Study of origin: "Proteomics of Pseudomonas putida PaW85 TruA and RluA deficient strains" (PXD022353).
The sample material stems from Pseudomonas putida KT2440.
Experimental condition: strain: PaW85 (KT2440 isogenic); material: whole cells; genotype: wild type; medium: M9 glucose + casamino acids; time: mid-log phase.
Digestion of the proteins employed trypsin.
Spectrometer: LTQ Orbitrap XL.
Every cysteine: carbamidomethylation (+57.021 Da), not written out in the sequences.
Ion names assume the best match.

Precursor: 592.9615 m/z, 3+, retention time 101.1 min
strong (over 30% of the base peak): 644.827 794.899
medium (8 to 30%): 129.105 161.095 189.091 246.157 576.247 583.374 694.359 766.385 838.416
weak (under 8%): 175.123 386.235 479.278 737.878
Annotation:
* 189.091 = b2
* 246.157 = y2
* 479.278 = y8^2+
* 644.827 = y11^2+
* 694.359 = y12^2+
* 737.878 = y13^2+
* 766.385 = y14^2+
* 794.899 = y15^2+
* 838.416 = y16^2+
Interpretation: TSGGSVSEDRIEALEAR
Confidence: 0.99
Modified residues: none
Calculated mass: 1775.8650 Da
Precursor error: -1.3 ppm
Matched intensity: 75%
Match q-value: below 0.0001
Protein: UPF0502 protein PP_2442 (PP_2442, Q88K50)
Location: 186-202
Taxon: Pseudomonas putida
Stretches of unproven order: S7-D9, R10-E15, A16-R17